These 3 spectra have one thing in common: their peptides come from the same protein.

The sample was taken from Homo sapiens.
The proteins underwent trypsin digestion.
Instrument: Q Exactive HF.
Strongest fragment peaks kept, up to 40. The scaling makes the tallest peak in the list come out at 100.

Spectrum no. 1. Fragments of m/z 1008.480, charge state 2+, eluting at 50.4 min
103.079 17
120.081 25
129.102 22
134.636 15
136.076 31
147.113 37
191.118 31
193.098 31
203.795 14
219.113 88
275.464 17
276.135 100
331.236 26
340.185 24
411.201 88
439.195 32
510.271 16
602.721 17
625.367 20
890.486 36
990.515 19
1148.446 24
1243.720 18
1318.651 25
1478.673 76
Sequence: AFGYVC[+57.0215]GGEGQHQFFAIK, probability 99%
Assignments: y(1) (147.11); y(3) (331.24); y(5) (625.37); y(7) (890.49); y(12) (1318.65); y(13) (1478.67); b(2) (219.11); b(3) (276.14); b(4) (439.20); y(1)-H2O (129.10); a(2) (191.12); a(4) (411.20); imm F (120.08); imm Y (136.08)

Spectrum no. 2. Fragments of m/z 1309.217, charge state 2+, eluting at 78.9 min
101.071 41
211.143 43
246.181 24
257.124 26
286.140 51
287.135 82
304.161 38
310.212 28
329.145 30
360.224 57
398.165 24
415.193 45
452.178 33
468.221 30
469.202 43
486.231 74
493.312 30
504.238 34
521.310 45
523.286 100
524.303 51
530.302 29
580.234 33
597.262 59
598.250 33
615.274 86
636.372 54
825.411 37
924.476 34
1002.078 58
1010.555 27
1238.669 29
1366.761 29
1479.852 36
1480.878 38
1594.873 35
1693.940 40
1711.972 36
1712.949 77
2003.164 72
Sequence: TGQQAEPLVVDLKDLFQVIYNVK, probability 99%
Assignments: y(2) (246.18); y(3) (360.22); y(4) (523.29); y(5) (636.37); y(8) (1010.56); y(10) (1238.67); y(11) (1366.76); y(12) (1479.85); y(13) (1594.87); y(14) (1693.94); y(17) (2003.16); y(17)++ (1002.08); b(3) (287.14); b(4) (415.19); b(5) (486.23); b(6) (615.27); b(8) (825.41); b(9) (924.48); b(4)-NH3 (398.17); b(5)-H2O (468.22); b(5)-NH3 (469.20); b(6)-H2O (597.26); b(6)-NH3 (598.25); internal-PL (211.14); internal-QQ (257.12); internal-PLV (310.21); internal-QAE (329.15); internal-PLVVD (524.30); imm Q (101.07)

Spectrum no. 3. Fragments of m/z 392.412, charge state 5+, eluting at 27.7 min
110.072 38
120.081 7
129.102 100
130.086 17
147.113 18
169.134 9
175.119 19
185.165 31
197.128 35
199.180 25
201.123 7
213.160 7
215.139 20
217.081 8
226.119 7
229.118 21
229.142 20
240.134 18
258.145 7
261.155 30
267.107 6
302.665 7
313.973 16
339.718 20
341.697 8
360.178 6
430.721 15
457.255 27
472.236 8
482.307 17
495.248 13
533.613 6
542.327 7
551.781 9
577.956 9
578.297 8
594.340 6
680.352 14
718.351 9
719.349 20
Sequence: IIDEKTGVIEHEHPVNK, probability 99%
Assignments: y(1) (147.11); y(2) (261.16); y(4)++ (229.14); y(5) (594.34); y(7)++ (430.72); y(8)++ (495.25); y(9)++ (551.78); y(12)++ (680.35); y(15)+++ (577.96); b(14)+++ (533.61); y(1)-H2O (129.10); y(1)-NH3 (130.09); b(6)-H2O++ (341.70); a(2) (199.18); internal-TGV-H2O (240.13); internal-TGV (258.15); imm H (110.07)

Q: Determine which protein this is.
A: Disabled homolog 2 (DAB2, P98082).

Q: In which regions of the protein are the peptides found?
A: IIDEKTGVIEHEHPVNK (104-120), AFGYVCGGEGQHQFFAIK (133-150), TGQQAEPLVVDLKDLFQVIYNVK (151-173).

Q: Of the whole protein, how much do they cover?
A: Of 770 residues, they cover 58 (8%).